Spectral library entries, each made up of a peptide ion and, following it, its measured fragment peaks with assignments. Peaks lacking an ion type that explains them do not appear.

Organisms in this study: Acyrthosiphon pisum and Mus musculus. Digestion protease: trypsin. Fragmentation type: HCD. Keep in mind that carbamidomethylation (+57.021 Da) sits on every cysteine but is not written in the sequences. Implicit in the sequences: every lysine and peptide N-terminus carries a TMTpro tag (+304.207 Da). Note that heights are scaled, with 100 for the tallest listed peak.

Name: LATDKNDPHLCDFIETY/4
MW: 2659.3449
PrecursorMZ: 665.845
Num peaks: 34
110.071 10 Imm-H
120.081 14 Imm-F
136.076 24 Imm-Y
182.081 31 y1
185.092 2 internal-DP-CO
207.124 4 internal-PH-CO
213.087 3 internal-DP
235.119 12 internal-PH
265.118 4 y2-H2O
276.065 2 internal-CD
283.129 15 y2
305.215 3 intact tag
348.204 3 internal-PHL
389.149 3 internal-LCD
418.299 5 b1
423.134 3 internal-CDF
489.336 3 b2
508.232 2 internal-PHLC
526.208 2 internal-HLCD
534.303 11 b9+++
569.360 3 b5++
571.998 4 b10+++
623.261 16 internal-PHLCD
625.341 3 b11+++
626.382 3 b6++
662.380 3 internal-DKN
663.684 26 b12+++
674.890 2 b7-H2O++
683.895 100 b7++
705.411 5 b4
712.707 8 b13+++
732.422 4 b8++
770.329 9 internal-PHLCDF
800.951 7 b9++
Chance of being right: 99%